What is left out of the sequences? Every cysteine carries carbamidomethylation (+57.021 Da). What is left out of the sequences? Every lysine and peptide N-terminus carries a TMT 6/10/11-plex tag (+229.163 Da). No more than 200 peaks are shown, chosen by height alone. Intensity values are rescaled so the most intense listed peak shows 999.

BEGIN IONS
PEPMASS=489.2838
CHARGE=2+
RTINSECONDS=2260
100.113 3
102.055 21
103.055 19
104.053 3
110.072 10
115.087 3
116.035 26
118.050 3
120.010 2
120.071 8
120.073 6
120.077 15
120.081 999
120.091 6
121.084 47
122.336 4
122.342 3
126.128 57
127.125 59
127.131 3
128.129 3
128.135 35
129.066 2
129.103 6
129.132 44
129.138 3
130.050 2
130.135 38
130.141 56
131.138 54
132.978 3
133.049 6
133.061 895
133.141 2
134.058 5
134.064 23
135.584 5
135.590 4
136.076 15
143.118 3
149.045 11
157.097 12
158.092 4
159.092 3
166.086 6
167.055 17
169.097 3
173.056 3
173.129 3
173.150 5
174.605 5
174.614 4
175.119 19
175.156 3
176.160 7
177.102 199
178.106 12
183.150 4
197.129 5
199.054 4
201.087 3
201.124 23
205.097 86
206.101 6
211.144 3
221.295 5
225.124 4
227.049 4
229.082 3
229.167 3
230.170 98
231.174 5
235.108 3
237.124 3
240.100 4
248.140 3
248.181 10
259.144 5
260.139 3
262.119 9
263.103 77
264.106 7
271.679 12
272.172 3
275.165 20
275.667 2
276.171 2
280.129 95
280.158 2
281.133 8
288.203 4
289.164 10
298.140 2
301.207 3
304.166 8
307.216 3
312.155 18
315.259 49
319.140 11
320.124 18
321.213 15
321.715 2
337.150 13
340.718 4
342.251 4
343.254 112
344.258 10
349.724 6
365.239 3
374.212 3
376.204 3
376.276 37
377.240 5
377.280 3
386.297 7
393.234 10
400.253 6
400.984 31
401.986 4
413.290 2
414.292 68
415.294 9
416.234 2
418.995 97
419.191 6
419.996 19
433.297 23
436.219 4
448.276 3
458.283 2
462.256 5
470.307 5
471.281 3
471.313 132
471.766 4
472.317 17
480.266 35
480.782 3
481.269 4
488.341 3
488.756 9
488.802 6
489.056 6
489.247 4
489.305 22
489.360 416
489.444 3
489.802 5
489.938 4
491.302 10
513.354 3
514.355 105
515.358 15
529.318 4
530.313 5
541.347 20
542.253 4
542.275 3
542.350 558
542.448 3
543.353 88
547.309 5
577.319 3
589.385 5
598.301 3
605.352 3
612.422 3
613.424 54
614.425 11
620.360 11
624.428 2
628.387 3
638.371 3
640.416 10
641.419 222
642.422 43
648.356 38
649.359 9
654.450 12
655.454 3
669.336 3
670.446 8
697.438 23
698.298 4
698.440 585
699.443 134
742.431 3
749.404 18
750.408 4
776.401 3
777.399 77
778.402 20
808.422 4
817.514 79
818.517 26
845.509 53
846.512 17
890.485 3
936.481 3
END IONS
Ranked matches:
1. IAGAVGFN, 99%
Elemental formula: C42[13C]4H73N10[15N]O12 | Theoretical neutral mass: 976.5545 Da | Cleavages seen: 7 of 7 | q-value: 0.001 | From protein: Adenylyl-sulfate reductase subunit alpha (DQK91_00230, A0A6P1ZPA3) | Protein's organism: Oceanidesulfovibrio marinus | Precursor neutral mass: 976.553 Da | Termini: one end was not made by the enzyme | Residues the ladder does not order: none
Peak identities:
116.035 → y1-NH3
120.081 → imm. F
121.084 → imm. F+i
126.128 → reporter ion
127.125 → reporter ion
127.131 → reporter ion
128.129 → reporter ion
128.135 → reporter ion
129.066 → AG internal
129.103 → VG-CO internal
129.132 → reporter ion
129.138 → reporter ion
130.135 → reporter ion
130.141 → reporter ion
131.138 → reporter ion
133.061 → y1
134.064 → y1+i
157.097 → VG internal
177.102 → GF-CO internal
178.106 → GF-CO internal+i
205.097 → GF internal
206.101 → GF internal+i
230.170 → tag ion
231.174 → tag ion+i
262.119 → y2-H2O
263.103 → y2-NH3
264.106 → y2-NH3+i
280.129 → y2
281.133 → y2+i
304.166 → VGF internal
315.259 → a1
319.140 → y3-H2O
320.124 → y3-NH3
337.150 → y3
343.254 → b1
344.258 → b1+i
386.297 → a2
414.292 → b2
415.294 → b2+i
419.191 → y4-NH3
436.219 → y4
471.313 → b3
472.317 → b3+i
514.355 → a4
515.358 → a4+i
542.350 → b4
543.353 → b4+i
613.424 → a5
614.425 → a5+i
641.419 → b5
642.422 → b5+i
670.446 → a6
698.440 → b6
699.443 → b6+i
817.514 → a7
818.517 → a7+i
845.509 → b7
846.512 → b7+i

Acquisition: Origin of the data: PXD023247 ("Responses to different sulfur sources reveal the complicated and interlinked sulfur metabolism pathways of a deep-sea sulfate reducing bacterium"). The sample material stems from Oceanidesulfovibrio marinus. Conditions of this sample: run type: fraction series; strain: CS1; material: cells. Peptides were generated by digestion with trypsin. Acquisition: HCD on Q Exactive Plus.